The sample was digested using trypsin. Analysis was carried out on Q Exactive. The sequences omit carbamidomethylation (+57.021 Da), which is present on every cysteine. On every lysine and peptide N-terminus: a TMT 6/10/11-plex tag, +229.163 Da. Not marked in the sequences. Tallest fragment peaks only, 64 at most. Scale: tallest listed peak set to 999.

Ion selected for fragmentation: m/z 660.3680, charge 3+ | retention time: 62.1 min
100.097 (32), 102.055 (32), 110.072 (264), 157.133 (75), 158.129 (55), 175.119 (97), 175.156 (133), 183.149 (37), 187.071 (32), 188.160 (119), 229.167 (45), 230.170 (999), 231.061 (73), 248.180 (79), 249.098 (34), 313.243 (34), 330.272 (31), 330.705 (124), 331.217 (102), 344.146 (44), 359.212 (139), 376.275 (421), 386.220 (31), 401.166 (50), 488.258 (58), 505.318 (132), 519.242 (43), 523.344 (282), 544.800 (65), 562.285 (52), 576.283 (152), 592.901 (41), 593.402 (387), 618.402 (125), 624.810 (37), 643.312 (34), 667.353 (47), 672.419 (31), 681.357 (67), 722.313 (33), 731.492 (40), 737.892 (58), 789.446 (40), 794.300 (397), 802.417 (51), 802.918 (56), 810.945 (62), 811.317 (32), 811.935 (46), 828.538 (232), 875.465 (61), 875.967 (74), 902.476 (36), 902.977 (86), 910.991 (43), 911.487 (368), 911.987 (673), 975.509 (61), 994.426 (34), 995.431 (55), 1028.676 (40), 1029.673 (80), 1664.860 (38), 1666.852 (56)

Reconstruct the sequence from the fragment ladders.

Given a precursor m/z of 660.3680 and a charge of 3+, the neutral mass equals 1978.082 Da.

y ions, from the C-terminus, starting at water plus a proton (19.018):
y1 376.275: +357.257 = K(+229.16)
y2 505.318: +129.043 = E
y3 618.402: +113.084 = L/I
y4 731.492: +113.090 = L/I
y5 828.538: +97.046 = P
The gap from the last y ion to the whole peptide (MH+) is 1150.55, which corresponds to a gap that this step does not resolve

Start at 1.007 (a proton) and follow the b series from the N-terminus:
b1 359.212: +358.205 = E with the terminal +229.16
b2 519.242: +160.030 = C(+57.02)
b4 794.300: +275.058 = perhaps C(+57.02) + D (order unknown)

Given the precursor mass, the b ion at 794.300 and the y ion at 828.538 break bonds that are 357.26 apart: K(+229.16)

From these steps alone: EC[275.058 Da]KPLLEK. L = Leu or Ile.

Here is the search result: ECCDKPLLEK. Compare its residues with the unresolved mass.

- C[+57.0215]D: calculated 275.058, observed 275.058
Peptide mass: 1978.084 Da (calculated).

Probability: 0.99
Annotation: 376.275 -> y1 +K; 505.318 -> y2 +E; 618.402 -> y3 +L; 731.492 -> y4 +L; 828.538 -> y5 +P; 593.402 -> y6++ +K; 810.945 -> y9++ +CCD; 359.212 -> b1 +E; 519.242 -> b2 +C; 794.300 -> b4 +CD; 576.283 -> b5++ +K; 624.810 -> b6++ +P; 681.357 -> b7++ +L; 737.892 -> b8++ +L; 802.417 -> b9++ +E; 331.217 -> a1; 102.055 -> Imm-E; 230.170 -> cleaved tag; 802.918 -> b9++ M+1